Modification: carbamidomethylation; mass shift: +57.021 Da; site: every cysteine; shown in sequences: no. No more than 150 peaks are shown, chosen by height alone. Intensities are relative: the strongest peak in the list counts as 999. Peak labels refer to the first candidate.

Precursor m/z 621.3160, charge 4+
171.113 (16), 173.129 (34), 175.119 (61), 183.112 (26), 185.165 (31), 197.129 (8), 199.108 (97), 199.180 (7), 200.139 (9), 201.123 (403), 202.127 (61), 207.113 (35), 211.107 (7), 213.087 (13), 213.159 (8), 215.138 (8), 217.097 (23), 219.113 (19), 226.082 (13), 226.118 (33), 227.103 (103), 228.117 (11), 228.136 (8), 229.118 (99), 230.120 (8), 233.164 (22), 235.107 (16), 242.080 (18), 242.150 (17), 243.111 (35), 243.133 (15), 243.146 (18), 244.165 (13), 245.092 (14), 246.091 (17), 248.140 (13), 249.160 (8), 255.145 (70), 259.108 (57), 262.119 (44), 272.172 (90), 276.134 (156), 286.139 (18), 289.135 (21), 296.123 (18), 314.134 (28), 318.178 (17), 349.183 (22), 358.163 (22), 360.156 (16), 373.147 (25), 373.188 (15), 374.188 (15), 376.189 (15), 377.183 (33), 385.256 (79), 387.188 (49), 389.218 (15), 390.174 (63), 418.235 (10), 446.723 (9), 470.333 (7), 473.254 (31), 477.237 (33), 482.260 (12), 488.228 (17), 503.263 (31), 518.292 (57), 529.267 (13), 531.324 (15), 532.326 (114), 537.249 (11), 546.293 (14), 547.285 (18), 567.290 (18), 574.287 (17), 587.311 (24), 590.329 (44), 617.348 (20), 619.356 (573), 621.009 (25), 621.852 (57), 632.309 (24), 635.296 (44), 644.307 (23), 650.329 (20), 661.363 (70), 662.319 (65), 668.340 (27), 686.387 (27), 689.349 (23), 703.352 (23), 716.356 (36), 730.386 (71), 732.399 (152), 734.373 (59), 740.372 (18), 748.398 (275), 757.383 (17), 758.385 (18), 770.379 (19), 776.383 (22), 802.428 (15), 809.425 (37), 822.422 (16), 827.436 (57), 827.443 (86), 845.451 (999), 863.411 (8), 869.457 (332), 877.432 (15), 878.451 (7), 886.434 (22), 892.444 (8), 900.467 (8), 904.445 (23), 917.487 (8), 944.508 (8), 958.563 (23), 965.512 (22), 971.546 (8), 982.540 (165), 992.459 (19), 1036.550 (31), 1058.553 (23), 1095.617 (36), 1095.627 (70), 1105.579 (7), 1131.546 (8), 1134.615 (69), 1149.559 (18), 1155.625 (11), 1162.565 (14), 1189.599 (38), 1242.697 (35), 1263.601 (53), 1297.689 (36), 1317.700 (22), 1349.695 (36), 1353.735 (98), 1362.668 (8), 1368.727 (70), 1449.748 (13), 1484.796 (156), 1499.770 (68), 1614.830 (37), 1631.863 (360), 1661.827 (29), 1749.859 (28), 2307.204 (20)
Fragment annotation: y1 = 175.119, y2 = 272.172, y3 = 385.256, y4 = 532.326, y5 = 619.356, y6 = 748.398, y7 = 845.451, y9 = 1058.553, y10 = 1189.599, y11 = 1317.700, b2 = 276.134, b3 = 377.183, b5 = 547.285, b6 = 662.319, b8 = 904.445, y2-NH3 = 255.145, y6-H2O = 730.386, y7-H2O = 827.443, b2-NH3 = 259.108, b3-NH3 = 360.156, b6-H2O = 644.307, b7-H2O = 757.383, b8-H2O = 886.434, a2 = 248.140, a3 = 349.183, int. GL = 171.113, int. VP = 197.129, int. PE-CO = 199.108, int. LD-CO = 201.123, int. SF-CO = 207.113, int. LE-CO = 215.138, int. SF-H2O = 217.097, int. PE = 227.103, int. LD = 229.118, int. SF = 235.107, int. LE = 243.133, int. NK = 243.146, int. MN = 246.091, int. FN = 262.119, int. GLD = 286.139, int. PES-H2O = 296.123, int. PES = 314.134, int. DLE = 358.163, int. NKM = 374.188, int. TGLD = 387.188, int. KMNV = 473.254, int. ESFL = 477.237, int. NKMN = 488.228, int. PESFL = 574.287, int. LD-CO iso1 = 202.127, int. LD iso1 = 230.120
Likeliest peptide: FQTGLDLEFNKMNVPESFLPR (prob. 0.99)
PTMs: none | Formula: C113H172N28O33S | Calculated monoisotopic mass: 2481.2362 Da | Error: -0.5 ppm | Share of listed intensity explained: 54% | Bonds covered: 15 of 20 | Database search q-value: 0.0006 | Taxon: Nematostella vectensis | Neutral mass: 2481.235 Da | Residues the ladder does not order: F1-Q2, G4-L5, L7-E8, F9-N10, N13-V14

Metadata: Sample organism: Nematostella vectensis. Enzyme used for proteolysis: trypsin. Spectra from Q Exactive. Note that fragments of known charge are reported as if singly charged.